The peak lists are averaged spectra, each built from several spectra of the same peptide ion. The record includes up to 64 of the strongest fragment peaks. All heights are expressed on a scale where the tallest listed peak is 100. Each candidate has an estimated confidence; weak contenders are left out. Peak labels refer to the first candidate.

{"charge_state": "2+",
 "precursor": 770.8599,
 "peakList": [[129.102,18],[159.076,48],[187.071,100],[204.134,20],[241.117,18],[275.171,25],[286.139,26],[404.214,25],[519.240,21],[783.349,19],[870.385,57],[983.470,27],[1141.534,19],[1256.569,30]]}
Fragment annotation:
129.102: y1-H2O+
159.076: a2+
187.071: b2+
204.134: y2+
275.171: y3+
286.139: b3+
404.214: y4+
519.240: y5+
783.349: y7+
870.385: y8+
983.470: y9+
1141.534: y11+
Candidate sequences:
- DAVNGTISYTN(+0.98)EAGK: very strong, 99%
PTMs: deamidation on N11; Calculated monoisotopic mass: 1539.7053 Da; Bond coverage: 10 of 14

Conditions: The sample material stems from Escherichia coli. Dissociation method: HCD.